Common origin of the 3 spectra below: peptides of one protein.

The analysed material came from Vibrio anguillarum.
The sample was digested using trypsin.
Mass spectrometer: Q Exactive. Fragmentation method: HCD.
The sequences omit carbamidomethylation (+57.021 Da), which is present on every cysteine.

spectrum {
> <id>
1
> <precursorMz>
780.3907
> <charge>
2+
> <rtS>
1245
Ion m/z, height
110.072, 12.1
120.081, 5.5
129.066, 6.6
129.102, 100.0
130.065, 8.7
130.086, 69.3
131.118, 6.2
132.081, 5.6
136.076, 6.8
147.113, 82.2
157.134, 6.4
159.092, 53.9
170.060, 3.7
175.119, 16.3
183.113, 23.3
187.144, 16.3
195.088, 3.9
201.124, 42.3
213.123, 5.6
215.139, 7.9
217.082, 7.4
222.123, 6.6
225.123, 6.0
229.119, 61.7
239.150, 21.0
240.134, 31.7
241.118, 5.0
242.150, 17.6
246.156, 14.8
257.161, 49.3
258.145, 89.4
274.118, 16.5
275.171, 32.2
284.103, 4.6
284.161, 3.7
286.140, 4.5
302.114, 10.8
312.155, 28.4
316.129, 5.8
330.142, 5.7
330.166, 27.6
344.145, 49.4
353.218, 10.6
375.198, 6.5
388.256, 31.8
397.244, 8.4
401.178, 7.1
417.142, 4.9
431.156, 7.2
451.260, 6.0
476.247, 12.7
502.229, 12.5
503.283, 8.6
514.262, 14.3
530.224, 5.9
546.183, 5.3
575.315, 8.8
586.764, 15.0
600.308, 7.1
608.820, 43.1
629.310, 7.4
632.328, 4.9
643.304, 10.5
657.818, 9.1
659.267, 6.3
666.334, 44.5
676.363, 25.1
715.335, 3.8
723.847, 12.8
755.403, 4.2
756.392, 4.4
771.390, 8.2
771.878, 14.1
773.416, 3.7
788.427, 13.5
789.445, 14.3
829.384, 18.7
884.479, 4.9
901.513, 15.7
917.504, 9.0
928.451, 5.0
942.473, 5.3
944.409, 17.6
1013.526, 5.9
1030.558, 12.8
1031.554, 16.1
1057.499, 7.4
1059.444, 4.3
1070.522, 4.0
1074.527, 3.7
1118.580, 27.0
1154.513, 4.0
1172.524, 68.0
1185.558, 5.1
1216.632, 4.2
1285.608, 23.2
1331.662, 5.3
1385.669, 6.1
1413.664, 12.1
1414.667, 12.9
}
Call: LDDWELREDIQK (prob. 99%)
Fragment matches: 129.102: y1-H2O | 130.086: y1-NH3 | 147.113: y1 | 159.092: imm W | 201.124: a2 | 229.119: b2 | 242.150: int. IQ | 257.161: y2-H2O | 258.145: y2-NH3 | 274.118: int. DW-CO | 275.171: y2 | 302.114: int. DW | 316.129: int. WE | 344.145: b3 | 388.256: y3 | 401.178: int. RED | 417.142: int. DDW | 431.156: int. DWE | 451.260: y7++ | 502.229: a4 | 503.283: y4 | 514.262: int. LRED | 530.224: b4 | 546.183: int. DDWE | 586.764: b9++ | 600.308: y9-NH3++ | 608.820: y9++ | 632.328: y5 | 643.304: b10++ | 657.818: y10-NH3++ | 659.267: b5 | 666.334: y10++ | 715.335: y11-NH3++ | 723.847: y11++ | 771.390: precursor-H2O++ | 771.878: precursor-NH3++ | 788.427: y6 | 884.479: y7-NH3 | 901.513: y7 | 928.451: b7 | 1013.526: y8-NH3 | 1030.558: y8 | 1031.554: y8 iso1 | 1057.499: b8 | 1154.513: b9-H2O | 1172.524: b9 | 1216.632: y9 | 1285.608: b10 | 1331.662: y10 | 1385.669: a11 | 1413.664: b11 | 1414.667: b11 iso1

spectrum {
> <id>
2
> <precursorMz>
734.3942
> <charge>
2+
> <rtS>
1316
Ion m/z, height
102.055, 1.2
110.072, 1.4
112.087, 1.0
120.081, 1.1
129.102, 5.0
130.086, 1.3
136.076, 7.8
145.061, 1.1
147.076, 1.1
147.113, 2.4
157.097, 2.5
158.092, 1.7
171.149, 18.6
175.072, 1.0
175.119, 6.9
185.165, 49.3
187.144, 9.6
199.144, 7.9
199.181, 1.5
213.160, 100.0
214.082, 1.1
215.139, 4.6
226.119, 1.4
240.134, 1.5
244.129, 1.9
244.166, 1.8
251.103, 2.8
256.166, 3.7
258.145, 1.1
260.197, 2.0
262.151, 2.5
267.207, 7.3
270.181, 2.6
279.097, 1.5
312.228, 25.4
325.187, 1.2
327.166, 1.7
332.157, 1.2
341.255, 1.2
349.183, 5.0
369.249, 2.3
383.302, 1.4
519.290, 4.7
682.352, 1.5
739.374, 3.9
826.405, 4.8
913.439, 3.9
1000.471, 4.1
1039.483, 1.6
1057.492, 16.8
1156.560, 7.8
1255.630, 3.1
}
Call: VLVVGSSSGYGLSSR (prob. 99%)
Fragment matches: 112.087: imm R-NH3 | 129.102: int. VG-CO | 136.076: imm Y | 145.061: int. GS | 147.076: int. SS-CO | 157.097: int. VG | 158.092: y1-NH3 | 171.149: int. VV-CO | 175.072: int. SS | 175.119: y1 | 185.165: a2 | 199.144: int. VV | 213.160: b2 | 226.119: int. VGS-H2O | 240.134: int. GLS-H2O | 244.129: int. VGS | 256.166: int. VVG | 258.145: int. GLS | 262.151: y2 | 312.228: b3 | 332.157: y3-NH3 | 349.183: y3 | 369.249: int. LVVG | 519.290: y5 | 682.352: y6 | 739.374: y7 | 826.405: y8 | 913.439: y9 | 1000.471: y10 | 1039.483: y11-H2O | 1057.492: y11 | 1156.560: y12 | 1255.630: y13

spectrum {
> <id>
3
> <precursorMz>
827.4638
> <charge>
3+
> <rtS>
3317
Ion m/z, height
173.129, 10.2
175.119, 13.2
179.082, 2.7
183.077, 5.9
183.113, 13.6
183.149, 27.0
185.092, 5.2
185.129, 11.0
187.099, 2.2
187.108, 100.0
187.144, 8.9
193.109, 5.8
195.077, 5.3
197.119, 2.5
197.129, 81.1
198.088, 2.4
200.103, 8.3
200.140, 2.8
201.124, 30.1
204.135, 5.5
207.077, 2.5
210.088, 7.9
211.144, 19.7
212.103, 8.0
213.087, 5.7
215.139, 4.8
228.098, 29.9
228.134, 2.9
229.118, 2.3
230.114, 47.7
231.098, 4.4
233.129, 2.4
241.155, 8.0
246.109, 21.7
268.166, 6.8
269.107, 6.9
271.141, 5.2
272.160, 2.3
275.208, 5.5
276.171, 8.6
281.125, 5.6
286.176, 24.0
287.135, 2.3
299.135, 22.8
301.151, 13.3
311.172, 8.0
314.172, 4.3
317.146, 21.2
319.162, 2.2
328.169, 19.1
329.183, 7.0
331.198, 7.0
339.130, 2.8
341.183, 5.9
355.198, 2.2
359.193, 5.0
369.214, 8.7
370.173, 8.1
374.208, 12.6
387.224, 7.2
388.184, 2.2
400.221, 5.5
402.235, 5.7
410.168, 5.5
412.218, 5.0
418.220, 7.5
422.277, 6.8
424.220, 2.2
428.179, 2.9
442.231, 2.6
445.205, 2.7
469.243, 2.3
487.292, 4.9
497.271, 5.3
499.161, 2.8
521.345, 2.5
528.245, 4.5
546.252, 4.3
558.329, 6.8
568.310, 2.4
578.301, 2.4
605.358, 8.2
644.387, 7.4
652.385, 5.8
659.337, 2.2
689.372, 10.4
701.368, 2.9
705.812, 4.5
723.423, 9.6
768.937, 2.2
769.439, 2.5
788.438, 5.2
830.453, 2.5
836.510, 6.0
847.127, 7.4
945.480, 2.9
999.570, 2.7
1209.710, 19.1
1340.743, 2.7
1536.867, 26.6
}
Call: SVVTQASSAIPVMPLYIAMVFKK (prob. 99%)
Fragment matches: 187.108: b2 | 228.098: int. ASS-H2O | 246.109: int. ASS | 268.166: b3-H2O | 272.160: int. SAI | 275.208: y2 | 286.176: b3 | 287.135: int. QAS | 301.151: int. TQA | 311.172: int. VTQ-H2O | 317.146: int. ASSA | 328.169: int. PVM | 329.183: int. VTQ | 359.193: int. SSAI | 369.214: b4-H2O | 374.208: int. PLY | 387.224: b4 | 388.184: int. TQAS | 400.221: int. VTQA | 422.277: y3 | 487.292: int. PLYI | 497.271: b5-H2O | 521.345: y4 | 558.329: int. PLYIA | 568.310: b6-H2O | 605.358: y10++ | 652.385: y5 | 689.372: int. PLYIAM | 701.368: int. PVMPLY | 723.423: y6 | 768.937: y13++ | 769.439: y13++ iso1 | 836.510: y7 | 999.570: y8 | 1209.710: y10 | 1340.743: y11 | 1536.867: y13

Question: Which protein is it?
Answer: Enoyl-[acyl-carrier-protein] reductase [NADH] (fabV, A0A191W4L6).

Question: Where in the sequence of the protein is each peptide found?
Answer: VLVVGSSSGYGLSSR (44-58), SVVTQASSAIPVMPLYIAMVFKK (272-294), LDDWELREDIQK (334-345).

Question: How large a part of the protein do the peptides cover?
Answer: 50 of 400 residues, which is 12%.